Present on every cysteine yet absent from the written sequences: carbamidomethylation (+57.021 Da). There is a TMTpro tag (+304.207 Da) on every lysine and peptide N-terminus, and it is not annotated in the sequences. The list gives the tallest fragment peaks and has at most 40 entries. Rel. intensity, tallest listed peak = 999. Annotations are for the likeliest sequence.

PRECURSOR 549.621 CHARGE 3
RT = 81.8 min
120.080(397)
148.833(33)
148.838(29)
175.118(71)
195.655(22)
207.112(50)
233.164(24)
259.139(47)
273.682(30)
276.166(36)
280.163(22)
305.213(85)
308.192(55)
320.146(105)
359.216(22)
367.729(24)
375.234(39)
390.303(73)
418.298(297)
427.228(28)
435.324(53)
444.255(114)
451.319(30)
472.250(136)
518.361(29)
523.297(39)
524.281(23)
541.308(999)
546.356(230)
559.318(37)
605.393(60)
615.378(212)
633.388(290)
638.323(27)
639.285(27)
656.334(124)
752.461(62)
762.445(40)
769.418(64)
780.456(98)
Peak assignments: imm F (120.080), y1 (175.118), y2-NH3 (259.139), y2 (276.166), intact tag (305.213), y5++ (320.146), y3 (375.234), a1 (390.303), b1 (418.298), y4-H3PO4 (444.255), a2 (518.361), y5-H3PO4 (541.308), b2 (546.356), a3 (605.393), b3-H2O (615.378), b3 (633.388), y5 (639.285), y6-H3PO4 (656.334), a4 (752.461), b4-H2O (762.445), y7-H3PO4 (769.418), b4 (780.456)
Proposed peptides:
* LQSFLDPS(+79.97)VTR (99%)
Theoretical neutral mass: 1645.8401 Da | Matched intensity: 84% | Bonds covered: 8 of 10 | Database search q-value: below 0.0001 | Organism: Homo sapiens | Precursor neutral mass: 1645.841 Da | Residues the ladder does not order: L5-D6, P7-S8

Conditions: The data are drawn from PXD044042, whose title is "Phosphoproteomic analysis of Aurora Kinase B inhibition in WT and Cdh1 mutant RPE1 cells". Source species: Homo sapiens. The digest was prepared with trypsin. The mass spectrometer used was Orbitrap Eclipse, with HCD as the fragmentation method.